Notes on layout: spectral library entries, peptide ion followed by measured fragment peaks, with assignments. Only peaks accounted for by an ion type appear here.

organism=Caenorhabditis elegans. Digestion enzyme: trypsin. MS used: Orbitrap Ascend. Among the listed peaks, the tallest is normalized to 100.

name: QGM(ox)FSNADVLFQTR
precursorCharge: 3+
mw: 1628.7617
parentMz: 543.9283
mass: [120.081, 175.119, 185.165, 186.087, 187.072, 213.160, 276.166, 316.096, 332.693, 333.122, 387.197, 404.225, 463.164, 480.192, 534.268, 550.197, 551.294, 567.223, 663.257, 664.378, 681.266, 735.277, 763.446, 803.331, 849.319, 850.311, 867.330, 878.473, 948.387, 949.377, 949.506, 966.398]
y: [11, 8, 4, 3, 3, 12, 7, 9, 5, 4, 3, 21, 3, 6, 3, 3, 100, 3, 5, 79, 11, 8, 21, 3, 10, 9, 34, 16, 4, 6, 3, 13]
ion: ["imm(F)", "y(1)", "int(VL-CO)", "b(2)", "int(AD)", "int(VL)", "y(2)", "b(3)-NH3", "y(5)^2", "b(3)", "y(3)-NH3", "y(3)", "b(4)-NH3", "b(4)", "y(4)-NH3", "b(5)-NH3", "y(4)", "b(5)", "b(6)-H2O", "y(5)", "b(6)", "b(7)-NH3", "y(6)", "b(8)-CH4SO", "b(8)-H2O", "b(8)-NH3", "b(8)", "y(7)", "b(9)-H2O", "b(9)-NH3", "y(8)", "b(9)"]
How sure: high, 99%